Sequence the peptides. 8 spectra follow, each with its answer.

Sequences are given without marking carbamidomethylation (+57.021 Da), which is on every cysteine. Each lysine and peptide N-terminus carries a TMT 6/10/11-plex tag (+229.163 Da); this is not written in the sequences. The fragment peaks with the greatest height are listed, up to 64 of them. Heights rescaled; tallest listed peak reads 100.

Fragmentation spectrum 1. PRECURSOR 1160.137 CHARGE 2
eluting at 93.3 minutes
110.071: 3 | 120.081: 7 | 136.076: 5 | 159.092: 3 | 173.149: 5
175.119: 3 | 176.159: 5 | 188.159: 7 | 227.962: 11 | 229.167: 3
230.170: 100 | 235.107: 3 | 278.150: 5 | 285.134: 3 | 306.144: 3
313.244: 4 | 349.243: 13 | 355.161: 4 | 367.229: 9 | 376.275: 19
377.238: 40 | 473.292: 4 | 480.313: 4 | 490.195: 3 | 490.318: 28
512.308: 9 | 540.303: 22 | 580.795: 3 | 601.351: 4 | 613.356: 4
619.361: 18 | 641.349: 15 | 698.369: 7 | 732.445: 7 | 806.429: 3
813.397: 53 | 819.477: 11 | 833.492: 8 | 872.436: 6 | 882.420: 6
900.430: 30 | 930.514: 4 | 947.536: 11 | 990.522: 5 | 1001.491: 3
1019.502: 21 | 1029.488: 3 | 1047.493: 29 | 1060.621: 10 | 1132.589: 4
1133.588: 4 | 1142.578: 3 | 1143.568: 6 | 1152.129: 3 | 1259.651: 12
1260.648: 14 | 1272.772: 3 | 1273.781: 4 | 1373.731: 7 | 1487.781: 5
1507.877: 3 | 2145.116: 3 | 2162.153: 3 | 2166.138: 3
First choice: FYTGDSFIVLNTIENK
ID confidence: 0.99
Elemental formula: C102[13C]8H169N21[15N]2O31
Protein's organism: Drosophila melanogaster
Assignments:
110.071: 3 "unassigned" | 120.081: 7 "imm(F)" | 136.076: 5 "imm(Y)" | 159.092: 3 "unassigned" | 173.149: 5 "unassigned"
175.119: 3 "unassigned" | 176.159: 5 "unassigned" | 188.159: 7 "unassigned" | 227.962: 11 "unassigned" | 229.167: 3 "unassigned"
230.170: 100 "cleaved tag" | 235.107: 3 "internal-SF" | 278.150: 5 "unassigned" | 285.134: 3 "unassigned" | 306.144: 3 "unassigned"
313.244: 4 "unassigned" | 349.243: 13 "a1" | 355.161: 4 "unassigned" | 367.229: 9 "unassigned" | 376.275: 19 "y1"
377.238: 40 "b1" | 473.292: 4 "y2-NH3" | 480.313: 4 "unassigned" | 490.195: 3 "unassigned" | 490.318: 28 "y2"
512.308: 9 "a2" | 540.303: 22 "b2" | 580.795: 3 "unassigned" | 601.351: 4 "y3-H2O" | 613.356: 4 "a3"
619.361: 18 "y3" | 641.349: 15 "b3" | 698.369: 7 "b4" | 732.445: 7 "y4" | 806.429: 3 "unassigned"
813.397: 53 "b5" | 819.477: 11 "unassigned" | 833.492: 8 "y5" | 872.436: 6 "a6" | 882.420: 6 "b6-H2O"
900.430: 30 "b6" | 930.514: 4 "y6-NH3" | 947.536: 11 "y6" | 990.522: 5 "unassigned" | 1001.491: 3 "unassigned"
1019.502: 21 "a7" | 1029.488: 3 "b7-H2O" | 1047.493: 29 "b7" | 1060.621: 10 "y7" | 1132.589: 4 "unassigned"
1133.588: 4 "unassigned" | 1142.578: 3 "b8-H2O" | 1143.568: 6 "unassigned" | 1152.129: 3 "unassigned" | 1259.651: 12 "b9"
1260.648: 14 "b9 M+1" | 1272.772: 3 "y9" | 1273.781: 4 "y9 M+1" | 1373.731: 7 "unassigned" | 1487.781: 5 "unassigned"
1507.877: 3 "unassigned" | 2145.116: 3 "unassigned" | 2162.153: 3 "unassigned" | 2166.138: 3 "unassigned"

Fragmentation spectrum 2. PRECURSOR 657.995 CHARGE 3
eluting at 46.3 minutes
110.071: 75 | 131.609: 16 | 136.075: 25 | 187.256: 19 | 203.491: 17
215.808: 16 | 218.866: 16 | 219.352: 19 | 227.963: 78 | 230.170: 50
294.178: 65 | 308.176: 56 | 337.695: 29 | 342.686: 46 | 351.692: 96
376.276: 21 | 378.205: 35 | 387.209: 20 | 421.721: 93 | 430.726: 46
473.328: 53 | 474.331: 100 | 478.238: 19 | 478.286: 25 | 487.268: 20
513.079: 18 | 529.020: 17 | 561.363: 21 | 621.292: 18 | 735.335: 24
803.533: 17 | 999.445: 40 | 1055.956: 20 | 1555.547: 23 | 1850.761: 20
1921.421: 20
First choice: FTHSASLTYNNGSTSR
ID confidence: 0.99
Elemental formula: C81[13C]4H131N24[15N]O29
Protein's organism: Drosophila melanogaster
Assignments:
110.071: 75 "imm(H)" | 131.609: 16 "unassigned" | 136.075: 25 "imm(Y)" | 187.256: 19 "unassigned" | 203.491: 17 "unassigned"
215.808: 16 "unassigned" | 218.866: 16 "unassigned" | 219.352: 19 "unassigned" | 227.963: 78 "unassigned" | 230.170: 50 "cleaved tag"
294.178: 65 "unassigned" | 308.176: 56 "b3++" | 337.695: 29 "unassigned" | 342.686: 46 "b4-H2O++" | 351.692: 96 "b4++"
376.276: 21 "unassigned" | 378.205: 35 "b5-H2O++" | 387.209: 20 "b5++" | 421.721: 93 "b6-H2O++" | 430.726: 46 "b6++"
473.328: 53 "unassigned" | 474.331: 100 "unassigned" | 478.238: 19 "unassigned" | 478.286: 25 "b2" | 487.268: 20 "b7++"
513.079: 18 "unassigned" | 529.020: 17 "unassigned" | 561.363: 21 "unassigned" | 621.292: 18 "y6" | 735.335: 24 "y7"
803.533: 17 "unassigned" | 999.445: 40 "y9" | 1055.956: 20 "unassigned" | 1555.547: 23 "unassigned" | 1850.761: 20 "unassigned"
1921.421: 20 "unassigned"

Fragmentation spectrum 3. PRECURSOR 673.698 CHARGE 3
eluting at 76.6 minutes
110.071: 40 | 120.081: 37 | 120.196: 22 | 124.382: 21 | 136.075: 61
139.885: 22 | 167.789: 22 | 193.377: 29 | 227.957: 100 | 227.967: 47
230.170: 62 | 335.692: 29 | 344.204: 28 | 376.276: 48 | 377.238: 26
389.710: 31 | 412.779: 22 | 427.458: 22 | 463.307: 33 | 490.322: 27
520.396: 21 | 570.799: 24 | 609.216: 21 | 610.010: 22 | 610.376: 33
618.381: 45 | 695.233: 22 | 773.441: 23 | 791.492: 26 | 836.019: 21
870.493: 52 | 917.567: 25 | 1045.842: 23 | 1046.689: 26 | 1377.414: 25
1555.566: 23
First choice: FIQCASAAAPYFSK
ID confidence: 0.99
Elemental formula: C88[13C]8H145N19[15N]2O24S
Protein's organism: Drosophila melanogaster
Assignments:
110.071: 40 "unassigned" | 120.081: 37 "imm(F)" | 120.196: 22 "unassigned" | 124.382: 21 "unassigned" | 136.075: 61 "imm(Y)"
139.885: 22 "unassigned" | 167.789: 22 "unassigned" | 193.377: 29 "unassigned" | 227.957: 100 "unassigned" | 227.967: 47 "unassigned"
230.170: 62 "cleaved tag" | 335.692: 29 "unassigned" | 344.204: 28 "unassigned" | 376.276: 48 "y1" | 377.238: 26 "b1"
389.710: 31 "unassigned" | 412.779: 22 "unassigned" | 427.458: 22 "unassigned" | 463.307: 33 "y2" | 490.322: 27 "b2"
520.396: 21 "unassigned" | 570.799: 24 "unassigned" | 609.216: 21 "unassigned" | 610.010: 22 "unassigned" | 610.376: 33 "y3"
618.381: 45 "b3" | 695.233: 22 "unassigned" | 773.441: 23 "y4" | 791.492: 26 "unassigned" | 836.019: 21 "unassigned"
870.493: 52 "y5" | 917.567: 25 "unassigned" | 1045.842: 23 "unassigned" | 1046.689: 26 "unassigned" | 1377.414: 25 "unassigned"
1555.566: 23 "unassigned"

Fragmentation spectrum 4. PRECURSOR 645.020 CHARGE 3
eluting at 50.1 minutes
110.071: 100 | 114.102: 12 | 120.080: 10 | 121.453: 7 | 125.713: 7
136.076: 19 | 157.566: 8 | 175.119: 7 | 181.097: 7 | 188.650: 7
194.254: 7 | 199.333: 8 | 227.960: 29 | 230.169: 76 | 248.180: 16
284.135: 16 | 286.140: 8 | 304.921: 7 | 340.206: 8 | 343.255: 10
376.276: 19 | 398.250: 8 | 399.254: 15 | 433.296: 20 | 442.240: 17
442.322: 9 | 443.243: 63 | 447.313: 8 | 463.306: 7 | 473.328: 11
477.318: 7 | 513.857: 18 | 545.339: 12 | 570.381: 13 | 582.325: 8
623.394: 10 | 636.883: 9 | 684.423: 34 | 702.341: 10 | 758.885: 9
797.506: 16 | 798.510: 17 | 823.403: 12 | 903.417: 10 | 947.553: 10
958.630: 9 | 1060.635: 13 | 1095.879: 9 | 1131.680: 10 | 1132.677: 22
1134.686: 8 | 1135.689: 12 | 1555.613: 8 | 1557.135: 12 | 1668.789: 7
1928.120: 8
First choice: LVQNIHVTTTQAGGHQ
ID confidence: 0.90
Elemental formula: C80[13C]4H138N25[15N]O26
Protein's organism: Drosophila melanogaster
Assignments:
110.071: 100 "imm(H)" | 114.102: 12 "unassigned" | 120.080: 10 "unassigned" | 121.453: 7 "unassigned" | 125.713: 7 "unassigned"
136.076: 19 "unassigned" | 157.566: 8 "unassigned" | 175.119: 7 "unassigned" | 181.097: 7 "unassigned" | 188.650: 7 "unassigned"
194.254: 7 "unassigned" | 199.333: 8 "unassigned" | 227.960: 29 "unassigned" | 230.169: 76 "cleaved tag" | 248.180: 16 "unassigned"
284.135: 16 "y2" | 286.140: 8 "unassigned" | 304.921: 7 "unassigned" | 340.206: 8 "unassigned" | 343.255: 10 "b1"
376.276: 19 "unassigned" | 398.250: 8 "unassigned" | 399.254: 15 "unassigned" | 433.296: 20 "unassigned" | 442.240: 17 "unassigned"
442.322: 9 "b2" | 443.243: 63 "unassigned" | 447.313: 8 "unassigned" | 463.306: 7 "unassigned" | 473.328: 11 "unassigned"
477.318: 7 "unassigned" | 513.857: 18 "unassigned" | 545.339: 12 "unassigned" | 570.381: 13 "b3" | 582.325: 8 "unassigned"
623.394: 10 "unassigned" | 636.883: 9 "unassigned" | 684.423: 34 "b4" | 702.341: 10 "unassigned" | 758.885: 9 "unassigned"
797.506: 16 "b5" | 798.510: 17 "unassigned" | 823.403: 12 "unassigned" | 903.417: 10 "unassigned" | 947.553: 10 "unassigned"
958.630: 9 "unassigned" | 1060.635: 13 "unassigned" | 1095.879: 9 "unassigned" | 1131.680: 10 "unassigned" | 1132.677: 22 "unassigned"
1134.686: 8 "b8" | 1135.689: 12 "b8 M+1" | 1555.613: 8 "unassigned" | 1557.135: 12 "unassigned" | 1668.789: 7 "unassigned"
1928.120: 8 "unassigned"

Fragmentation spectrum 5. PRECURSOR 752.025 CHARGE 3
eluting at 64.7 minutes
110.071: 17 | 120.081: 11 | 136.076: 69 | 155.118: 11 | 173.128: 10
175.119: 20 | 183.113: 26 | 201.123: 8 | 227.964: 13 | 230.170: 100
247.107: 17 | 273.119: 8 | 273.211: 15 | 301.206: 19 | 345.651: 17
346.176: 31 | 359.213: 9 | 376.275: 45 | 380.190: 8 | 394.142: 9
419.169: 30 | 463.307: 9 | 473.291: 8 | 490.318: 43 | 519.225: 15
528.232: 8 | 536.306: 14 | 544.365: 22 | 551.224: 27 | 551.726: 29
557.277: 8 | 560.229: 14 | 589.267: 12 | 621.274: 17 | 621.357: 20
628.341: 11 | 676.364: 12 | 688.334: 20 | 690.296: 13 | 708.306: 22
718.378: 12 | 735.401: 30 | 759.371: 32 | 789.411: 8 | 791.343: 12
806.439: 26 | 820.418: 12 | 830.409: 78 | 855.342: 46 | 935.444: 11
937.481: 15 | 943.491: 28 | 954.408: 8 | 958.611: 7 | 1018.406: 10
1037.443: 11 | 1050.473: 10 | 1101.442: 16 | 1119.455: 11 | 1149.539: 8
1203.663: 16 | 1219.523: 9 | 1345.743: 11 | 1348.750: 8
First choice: EM[Oxidation]DSM[Oxidation]YTVVMANMNK
ID confidence: 0.99
Elemental formula: C88[13C]8H158N20[15N]2O31S4
Protein's organism: Drosophila melanogaster
Assignments:
110.071: 17 "unassigned" | 120.081: 11 "unassigned" | 136.076: 69 "imm(Y)" | 155.118: 11 "unassigned" | 173.128: 10 "unassigned"
175.119: 20 "unassigned" | 183.113: 26 "unassigned" | 201.123: 8 "unassigned" | 227.964: 13 "unassigned" | 230.170: 100 "cleaved tag"
247.107: 17 "unassigned" | 273.119: 8 "unassigned" | 273.211: 15 "unassigned" | 301.206: 19 "unassigned" | 345.651: 17 "unassigned"
346.176: 31 "unassigned" | 359.213: 9 "b1" | 376.275: 45 "y1" | 380.190: 8 "unassigned" | 394.142: 9 "unassigned"
419.169: 30 "unassigned" | 463.307: 9 "unassigned" | 473.291: 8 "y2-NH3" | 490.318: 43 "y2" | 519.225: 15 "unassigned"
528.232: 8 "unassigned" | 536.306: 14 "unassigned" | 544.365: 22 "unassigned" | 551.224: 27 "unassigned" | 551.726: 29 "unassigned"
557.277: 8 "b3-CH4SO" | 560.229: 14 "unassigned" | 589.267: 12 "unassigned" | 621.274: 17 "b3" | 621.357: 20 "y3"
628.341: 11 "unassigned" | 676.364: 12 "unassigned" | 688.334: 20 "unassigned" | 690.296: 13 "b4-H2O" | 708.306: 22 "b4"
718.378: 12 "y4-NH3" | 735.401: 30 "y4" | 759.371: 32 "unassigned" | 789.411: 8 "y5-NH3" | 791.343: 12 "b5-CH4SO"
806.439: 26 "y5" | 820.418: 12 "unassigned" | 830.409: 78 "unassigned" | 855.342: 46 "b5" | 935.444: 11 "unassigned"
937.481: 15 "y6" | 943.491: 28 "unassigned" | 954.408: 8 "b6-CH4SO" | 958.611: 7 "unassigned" | 1018.406: 10 "b6"
1037.443: 11 "unassigned" | 1050.473: 10 "unassigned" | 1101.442: 16 "b7-H2O" | 1119.455: 11 "b7" | 1149.539: 8 "unassigned"
1203.663: 16 "unassigned" | 1219.523: 9 "unassigned" | 1345.743: 11 "unassigned" | 1348.750: 8 "unassigned"

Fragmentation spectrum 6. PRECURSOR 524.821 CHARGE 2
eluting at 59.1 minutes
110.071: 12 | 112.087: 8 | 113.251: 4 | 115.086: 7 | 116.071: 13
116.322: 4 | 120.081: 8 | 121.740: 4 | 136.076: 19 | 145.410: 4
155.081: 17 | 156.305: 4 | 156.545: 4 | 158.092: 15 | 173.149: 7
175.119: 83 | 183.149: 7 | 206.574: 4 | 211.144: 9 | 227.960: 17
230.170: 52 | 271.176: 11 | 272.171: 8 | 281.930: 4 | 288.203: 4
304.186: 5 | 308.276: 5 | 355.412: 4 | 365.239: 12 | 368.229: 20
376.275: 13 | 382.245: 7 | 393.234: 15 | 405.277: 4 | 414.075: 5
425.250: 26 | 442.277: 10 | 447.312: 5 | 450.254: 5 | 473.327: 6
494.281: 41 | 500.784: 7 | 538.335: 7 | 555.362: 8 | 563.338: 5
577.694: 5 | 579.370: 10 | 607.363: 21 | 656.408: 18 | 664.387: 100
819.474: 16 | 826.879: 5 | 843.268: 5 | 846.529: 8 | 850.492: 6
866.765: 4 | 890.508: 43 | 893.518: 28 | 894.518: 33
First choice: YTLGPLR
ID confidence: 0.99
Elemental formula: C46[13C]4H82N11[15N]O12
Assignments:
110.071: 12 "unassigned" | 112.087: 8 "imm(R-NH3)" | 113.251: 4 "unassigned" | 115.086: 7 "unassigned" | 116.071: 13 "unassigned"
116.322: 4 "unassigned" | 120.081: 8 "unassigned" | 121.740: 4 "unassigned" | 136.076: 19 "imm(Y)" | 145.410: 4 "unassigned"
155.081: 17 "internal-GP" | 156.305: 4 "unassigned" | 156.545: 4 "unassigned" | 158.092: 15 "y1-NH3" | 173.149: 7 "unassigned"
175.119: 83 "y1" | 183.149: 7 "internal-PL-CO" | 206.574: 4 "unassigned" | 211.144: 9 "internal-PL" | 227.960: 17 "unassigned"
230.170: 52 "cleaved tag" | 271.176: 11 "y2-NH3" | 272.171: 8 "unassigned" | 281.930: 4 "unassigned" | 288.203: 4 "y2"
304.186: 5 "unassigned" | 308.276: 5 "unassigned" | 355.412: 4 "unassigned" | 365.239: 12 "a1" | 368.229: 20 "y3-NH3"
376.275: 13 "unassigned" | 382.245: 7 "unassigned" | 393.234: 15 "b1" | 405.277: 4 "unassigned" | 414.075: 5 "unassigned"
425.250: 26 "y4-NH3" | 442.277: 10 "y4" | 447.312: 5 "unassigned" | 450.254: 5 "unassigned" | 473.327: 6 "unassigned"
494.281: 41 "b2" | 500.784: 7 "unassigned" | 538.335: 7 "y5-NH3" | 555.362: 8 "y5" | 563.338: 5 "unassigned"
577.694: 5 "unassigned" | 579.370: 10 "a3" | 607.363: 21 "b3" | 656.408: 18 "y6" | 664.387: 100 "b4"
819.474: 16 "unassigned" | 826.879: 5 "unassigned" | 843.268: 5 "unassigned" | 846.529: 8 "unassigned" | 850.492: 6 "unassigned"
866.765: 4 "unassigned" | 890.508: 43 "unassigned" | 893.518: 28 "unassigned" | 894.518: 33 "unassigned"

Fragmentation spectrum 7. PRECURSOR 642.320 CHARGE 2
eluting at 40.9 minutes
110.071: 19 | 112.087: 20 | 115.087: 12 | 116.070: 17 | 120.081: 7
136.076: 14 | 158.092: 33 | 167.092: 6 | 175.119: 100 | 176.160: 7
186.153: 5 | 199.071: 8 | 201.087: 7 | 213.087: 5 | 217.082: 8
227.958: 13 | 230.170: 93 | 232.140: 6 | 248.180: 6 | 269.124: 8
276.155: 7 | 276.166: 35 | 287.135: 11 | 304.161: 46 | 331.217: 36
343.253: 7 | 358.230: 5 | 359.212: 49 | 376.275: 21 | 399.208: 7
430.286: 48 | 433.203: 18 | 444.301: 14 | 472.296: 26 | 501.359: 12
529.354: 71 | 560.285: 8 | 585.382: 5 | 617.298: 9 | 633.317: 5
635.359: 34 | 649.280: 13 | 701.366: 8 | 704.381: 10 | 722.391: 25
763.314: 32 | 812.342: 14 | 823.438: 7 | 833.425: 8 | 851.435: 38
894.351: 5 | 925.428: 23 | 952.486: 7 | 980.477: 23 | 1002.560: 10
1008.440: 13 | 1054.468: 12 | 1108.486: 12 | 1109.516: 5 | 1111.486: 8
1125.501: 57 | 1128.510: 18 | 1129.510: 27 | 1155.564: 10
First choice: ELYSEEER
ID confidence: 0.99
Elemental formula: C52[13C]4H87N12[15N]O21
Protein's organism: Drosophila melanogaster
Assignments:
110.071: 19 "unassigned" | 112.087: 20 "imm(R-NH3)" | 115.087: 12 "unassigned" | 116.070: 17 "unassigned" | 120.081: 7 "unassigned"
136.076: 14 "imm(Y)" | 158.092: 33 "y1-NH3" | 167.092: 6 "unassigned" | 175.119: 100 "y1" | 176.160: 7 "unassigned"
186.153: 5 "unassigned" | 199.071: 8 "internal-SE-H2O" | 201.087: 7 "unassigned" | 213.087: 5 "unassigned" | 217.082: 8 "internal-SE"
227.958: 13 "unassigned" | 230.170: 93 "cleaved tag" | 232.140: 6 "unassigned" | 248.180: 6 "unassigned" | 269.124: 8 "unassigned"
276.155: 7 "unassigned" | 276.166: 35 "unassigned" | 287.135: 11 "y2-NH3" | 304.161: 46 "y2" | 331.217: 36 "a1"
343.253: 7 "unassigned" | 358.230: 5 "unassigned" | 359.212: 49 "b1" | 376.275: 21 "unassigned" | 399.208: 7 "unassigned"
430.286: 48 "unassigned" | 433.203: 18 "y3" | 444.301: 14 "a2" | 472.296: 26 "b2" | 501.359: 12 "unassigned"
529.354: 71 "unassigned" | 560.285: 8 "unassigned" | 585.382: 5 "unassigned" | 617.298: 9 "unassigned" | 633.317: 5 "p-H2O++"
635.359: 34 "b3" | 649.280: 13 "y5" | 701.366: 8 "unassigned" | 704.381: 10 "b4-H2O" | 722.391: 25 "b4"
763.314: 32 "unassigned" | 812.342: 14 "y6" | 823.438: 7 "a5" | 833.425: 8 "b5-H2O" | 851.435: 38 "b5"
894.351: 5 "unassigned" | 925.428: 23 "y7" | 952.486: 7 "a6" | 980.477: 23 "b6" | 1002.560: 10 "unassigned"
1008.440: 13 "unassigned" | 1054.468: 12 "unassigned" | 1108.486: 12 "unassigned" | 1109.516: 5 "b7" | 1111.486: 8 "unassigned"
1125.501: 57 "unassigned" | 1128.510: 18 "unassigned" | 1129.510: 27 "unassigned" | 1155.564: 10 "unassigned"

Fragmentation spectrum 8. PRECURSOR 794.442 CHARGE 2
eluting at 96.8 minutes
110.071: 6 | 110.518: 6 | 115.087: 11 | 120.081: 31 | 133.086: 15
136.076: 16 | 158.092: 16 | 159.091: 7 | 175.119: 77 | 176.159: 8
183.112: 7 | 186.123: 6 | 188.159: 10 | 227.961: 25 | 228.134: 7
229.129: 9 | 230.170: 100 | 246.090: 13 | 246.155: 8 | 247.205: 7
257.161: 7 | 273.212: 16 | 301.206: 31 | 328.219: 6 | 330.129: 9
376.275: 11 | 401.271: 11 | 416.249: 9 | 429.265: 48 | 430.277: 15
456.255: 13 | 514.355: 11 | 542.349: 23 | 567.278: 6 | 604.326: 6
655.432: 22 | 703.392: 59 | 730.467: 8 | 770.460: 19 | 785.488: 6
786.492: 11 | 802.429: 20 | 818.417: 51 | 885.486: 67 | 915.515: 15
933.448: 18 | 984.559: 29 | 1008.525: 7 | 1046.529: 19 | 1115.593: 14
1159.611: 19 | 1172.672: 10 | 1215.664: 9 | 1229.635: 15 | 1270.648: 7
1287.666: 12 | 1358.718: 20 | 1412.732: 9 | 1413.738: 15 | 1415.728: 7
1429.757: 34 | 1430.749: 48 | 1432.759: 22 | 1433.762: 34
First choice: AQLIDDVMNLAR
ID confidence: 0.99
Elemental formula: C65[13C]4H119N18[15N]O21S
Protein's organism: Drosophila melanogaster
Assignments:
110.071: 6 "unassigned" | 110.518: 6 "unassigned" | 115.087: 11 "unassigned" | 120.081: 31 "unassigned" | 133.086: 15 "unassigned"
136.076: 16 "unassigned" | 158.092: 16 "y1-NH3" | 159.091: 7 "unassigned" | 175.119: 77 "y1" | 176.159: 8 "unassigned"
183.112: 7 "unassigned" | 186.123: 6 "unassigned" | 188.159: 10 "unassigned" | 227.961: 25 "unassigned" | 228.134: 7 "internal-NL"
229.129: 9 "y2-NH3" | 230.170: 100 "cleaved tag" | 246.090: 13 "internal-MN" | 246.155: 8 "y2" | 247.205: 7 "unassigned"
257.161: 7 "unassigned" | 273.212: 16 "a1" | 301.206: 31 "b1" | 328.219: 6 "unassigned" | 330.129: 9 "internal-DDV"
376.275: 11 "unassigned" | 401.271: 11 "a2" | 416.249: 9 "unassigned" | 429.265: 48 "b2" | 430.277: 15 "unassigned"
456.255: 13 "y4-NH3" | 514.355: 11 "a3" | 542.349: 23 "b3" | 567.278: 6 "unassigned" | 604.326: 6 "y5"
655.432: 22 "b4" | 703.392: 59 "y6" | 730.467: 8 "unassigned" | 770.460: 19 "b5" | 785.488: 6 "unassigned"
786.492: 11 "unassigned" | 802.429: 20 "unassigned" | 818.417: 51 "y7" | 885.486: 67 "b6" | 915.515: 15 "unassigned"
933.448: 18 "y8" | 984.559: 29 "b7" | 1008.525: 7 "unassigned" | 1046.529: 19 "y9" | 1115.593: 14 "b8"
1159.611: 19 "y10" | 1172.672: 10 "unassigned" | 1215.664: 9 "unassigned" | 1229.635: 15 "b9" | 1270.648: 7 "y11-NH3"
1287.666: 12 "y11" | 1358.718: 20 "unassigned" | 1412.732: 9 "unassigned" | 1413.738: 15 "unassigned" | 1415.728: 7 "unassigned"
1429.757: 34 "unassigned" | 1430.749: 48 "unassigned" | 1432.759: 22 "unassigned" | 1433.762: 34 "unassigned"

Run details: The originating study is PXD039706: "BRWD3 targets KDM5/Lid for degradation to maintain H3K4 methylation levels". The material is from Drosophila melanogaster. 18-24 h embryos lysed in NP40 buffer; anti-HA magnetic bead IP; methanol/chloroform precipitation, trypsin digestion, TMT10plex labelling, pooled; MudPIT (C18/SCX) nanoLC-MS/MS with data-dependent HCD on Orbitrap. Sample conditions: material: embryos; time: 18-24 h after egg laying; extract: anti-HA immunoprecipitation; mixed conditions: BRWD3-HA IP and Oregon-R control IP, 3 replicates each. Enzyme: trypsin. Setup: Orbitrap Fusion, HCD.